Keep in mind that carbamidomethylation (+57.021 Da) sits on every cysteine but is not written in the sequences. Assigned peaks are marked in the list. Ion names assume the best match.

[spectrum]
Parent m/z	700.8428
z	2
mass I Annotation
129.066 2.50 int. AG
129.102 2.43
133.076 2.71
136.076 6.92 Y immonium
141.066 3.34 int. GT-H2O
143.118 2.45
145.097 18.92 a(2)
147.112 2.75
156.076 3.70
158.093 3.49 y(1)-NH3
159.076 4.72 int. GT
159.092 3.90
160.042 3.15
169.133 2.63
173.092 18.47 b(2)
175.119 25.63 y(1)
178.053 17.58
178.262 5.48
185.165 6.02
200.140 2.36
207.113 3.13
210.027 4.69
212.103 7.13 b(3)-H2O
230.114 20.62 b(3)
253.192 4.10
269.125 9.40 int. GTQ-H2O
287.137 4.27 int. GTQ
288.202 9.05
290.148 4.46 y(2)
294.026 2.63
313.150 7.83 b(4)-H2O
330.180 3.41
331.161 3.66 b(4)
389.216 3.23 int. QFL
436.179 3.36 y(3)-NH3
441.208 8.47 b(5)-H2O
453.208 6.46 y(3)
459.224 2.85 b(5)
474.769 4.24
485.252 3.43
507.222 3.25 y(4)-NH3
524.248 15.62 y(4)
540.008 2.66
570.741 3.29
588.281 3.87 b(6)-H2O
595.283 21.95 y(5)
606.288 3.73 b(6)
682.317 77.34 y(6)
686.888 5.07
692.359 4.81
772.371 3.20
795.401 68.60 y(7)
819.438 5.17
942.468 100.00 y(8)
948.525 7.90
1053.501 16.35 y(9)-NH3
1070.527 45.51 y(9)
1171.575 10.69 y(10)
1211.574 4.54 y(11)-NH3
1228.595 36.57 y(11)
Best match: TAGTQFLSAAYDR 99%
PTMs: none; Molecular formula: C61H93N17O21; Matched intensity: 82%; Source protein: Pre-mRNA-processing factor 17 (Cdc40, Q9DC48); Location: 342-354; Species: Mus musculus; Peptide ends: one end was not made by the enzyme; Residues the ladder does not order: T1-A2

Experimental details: The sample originates from Mus musculus. Recorded for this sample: strain: EGFP-SSC cell line; material: spermatogonial stem cell lysate; treatment: H3S10ph peptide bait; time: 48 h differentiation co-culture; extract: biotin-streptavidin peptide pull-down, on-bead digest. Enzyme used for proteolysis: trypsin. Measured on Orbitrap Fusion Lumos. Charge deconvolution was applied to those fragments whose charge was readable.